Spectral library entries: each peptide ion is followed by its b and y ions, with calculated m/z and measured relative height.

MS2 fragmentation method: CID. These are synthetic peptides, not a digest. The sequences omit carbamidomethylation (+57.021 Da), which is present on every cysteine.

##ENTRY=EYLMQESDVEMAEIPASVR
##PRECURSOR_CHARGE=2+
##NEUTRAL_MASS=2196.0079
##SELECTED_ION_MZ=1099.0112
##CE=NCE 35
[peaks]
m/z 361.219: 40 = y(3)
m/z 406.197: 20 = b(3)
m/z 432.257: 10 = y(4)
m/z 487.260: 20 = y(9)++
m/z 529.309: 1000 = y(5)
m/z 537.238: 70 = b(4)
m/z 601.316: 50 = y(11)++
m/z 642.393: 360 = y(6)
m/z 658.829: 20 = y(12)++
m/z 665.296: 30 = b(5)
m/z 702.345: 20 = y(13)++
m/z 766.867: 30 = y(14)++
m/z 771.436: 190 = y(7)
m/z 794.339: 70 = b(6)
m/z 830.896: 20 = y(15)++
m/z 842.473: 300 = y(8)
m/z 881.371: 80 = b(7)
m/z 896.416: 70 = y(16)++
m/z 952.958: 20 = y(17)++
m/z 973.514: 200 = y(9)
m/z 996.398: 40 = b(8)
m/z 1034.490: 480 = y(18)++
m/z 1102.556: 10 = y(10)
m/z 1201.625: 70 = y(11)
m/z 1224.509: 110 = b(10)
m/z 1316.651: 50 = y(12)
m/z 1355.549: 140 = b(11)
m/z 1403.683: 190 = y(13)
m/z 1426.587: 140 = b(12)
m/z 1532.726: 60 = y(14)
m/z 1555.629: 230 = b(13)
m/z 1660.785: 50 = y(15)
m/z 1668.713: 630 = b(14)
m/z 1765.766: 20 = b(15)
m/z 1791.825: 30 = y(16)
m/z 1923.835: 10 = b(17)

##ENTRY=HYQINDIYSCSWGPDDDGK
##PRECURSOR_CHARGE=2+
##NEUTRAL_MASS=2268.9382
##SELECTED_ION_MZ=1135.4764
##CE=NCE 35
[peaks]
m/z 429.188: 100 = b(3)
m/z 434.188: 167 = y(4)
m/z 488.704: 17 = y(9)++
m/z 542.272: 167 = b(4)
m/z 549.215: 50 = y(5)
m/z 612.235: 17 = y(11)++
m/z 646.268: 300 = y(6)
m/z 656.315: 83 = b(5)
m/z 703.289: 1000 = y(7)
m/z 771.342: 450 = b(6)
m/z 784.335: 17 = b(12)++
m/z 807.822: 83 = y(14)++
m/z 884.426: 567 = b(7)
m/z 889.369: 483 = y(8)
m/z 921.386: 17 = y(16)++
m/z 976.401: 600 = y(9)
m/z 985.415: 33 = y(17)++
m/z 1033.913: 50 = b(17)++
m/z 1047.489: 533 = b(8)
m/z 1062.424: 83 = b(18)++
m/z 1066.947: 250 = y(18)++
m/z 1134.521: 17 = b(9)
m/z 1223.463: 883 = y(11)
m/z 1294.552: 200 = b(10)
m/z 1381.584: 200 = b(11)
m/z 1386.527: 933 = y(12)
m/z 1499.611: 783 = y(13)
m/z 1567.663: 767 = b(12)
m/z 1614.638: 183 = y(14)
m/z 1624.685: 283 = b(13)
m/z 1721.738: 33 = b(14)
m/z 1728.681: 567 = y(15)
m/z 1836.765: 233 = b(15)
m/z 1841.765: 217 = y(16)
m/z 1951.792: 350 = b(16)
m/z 1969.823: 183 = y(17)

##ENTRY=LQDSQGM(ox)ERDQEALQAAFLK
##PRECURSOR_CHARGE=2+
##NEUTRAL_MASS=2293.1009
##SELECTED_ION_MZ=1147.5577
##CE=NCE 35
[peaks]
m/z 407.265: 62 = y(3)
m/z 478.302: 62 = y(4)
m/z 549.340: 125 = y(5)
m/z 677.398: 62 = y(6)
m/z 790.482: 62 = y(7)
m/z 861.519: 188 = y(8)
m/z 908.910: 125 = b(16)++
m/z 944.429: 125 = b(17)++
m/z 969.473: 1000 = y(17)++
m/z 1017.963: 125 = b(18)++
m/z 1026.986: 125 = y(18)++
m/z 1074.505: 62 = b(19)++
m/z 1118.620: 250 = y(10)
m/z 1176.495: 188 = b(10)
m/z 1389.749: 125 = y(12)
m/z 1433.596: 125 = b(12)
m/z 1504.633: 62 = b(13)
m/z 1617.717: 125 = b(14)
m/z 1745.776: 62 = b(15)
m/z 1887.850: 62 = b(17)

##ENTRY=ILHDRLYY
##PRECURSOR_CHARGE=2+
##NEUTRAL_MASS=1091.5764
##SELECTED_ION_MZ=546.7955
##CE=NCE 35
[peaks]
m/z 182.081: 120 = y(1)
m/z 227.175: 20 = b(2)
m/z 345.145: 70 = y(2)
m/z 364.234: 60 = b(3)
m/z 365.182: 30 = y(5)++
m/z 374.727: 30 = b(6)++
m/z 433.711: 1000 = y(6)++
m/z 456.259: 510 = b(7)++
m/z 458.229: 10 = y(3)
m/z 479.261: 30 = b(4)
m/z 490.253: 200 = y(7)++
m/z 614.330: 20 = y(4)
m/z 635.362: 20 = b(5)
m/z 729.357: 110 = y(5)
m/z 748.446: 100 = b(6)
m/z 866.416: 160 = y(6)
m/z 911.510: 170 = b(7)
m/z 979.500: 10 = y(7)

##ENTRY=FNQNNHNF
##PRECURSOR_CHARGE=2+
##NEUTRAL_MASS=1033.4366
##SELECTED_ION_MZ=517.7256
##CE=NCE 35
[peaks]
m/z 166.086: 296 = y(1)
m/z 262.119: 204 = b(2)
m/z 280.129: 93 = y(2)
m/z 323.141: 37 = y(5)++
m/z 378.165: 204 = b(6)++
m/z 387.170: 130 = y(6)++
m/z 390.177: 130 = b(3)
m/z 417.188: 685 = y(3)
m/z 435.186: 926 = b(7)++
m/z 444.191: 1000 = y(7)++
m/z 504.220: 111 = b(4)
m/z 531.231: 74 = y(4)
m/z 618.263: 37 = b(5)
m/z 645.274: 204 = y(5)
m/z 755.322: 241 = b(6)
m/z 773.333: 222 = y(6)
m/z 869.365: 130 = b(7)
m/z 887.375: 93 = y(7)

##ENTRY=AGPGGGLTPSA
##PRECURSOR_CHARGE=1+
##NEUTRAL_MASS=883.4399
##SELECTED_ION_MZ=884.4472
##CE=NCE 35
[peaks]
m/z 274.140: 29 = y(3)
m/z 375.187: 57 = y(4)
m/z 397.183: 14 = b(6)
m/z 510.267: 157 = b(7)
m/z 602.314: 29 = y(7)
m/z 611.315: 1000 = b(8)
m/z 659.336: 14 = y(8)
m/z 708.367: 29 = b(9)
m/z 756.389: 500 = y(9)
m/z 795.400: 143 = b(10)
m/z 813.410: 43 = y(10)

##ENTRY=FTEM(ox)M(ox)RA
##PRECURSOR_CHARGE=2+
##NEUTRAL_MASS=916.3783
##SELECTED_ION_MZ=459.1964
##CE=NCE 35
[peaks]
m/z 246.156: 43 = y(2)
m/z 249.123: 298 = b(2)
m/z 335.138: 213 = y(5)++
m/z 378.166: 170 = b(3)
m/z 385.662: 383 = y(6)++
m/z 393.191: 128 = y(3)
m/z 414.673: 340 = b(6)++
m/z 525.201: 43 = b(4)
m/z 540.227: 277 = y(4)
m/z 669.269: 1000 = y(5)
m/z 770.317: 149 = y(6)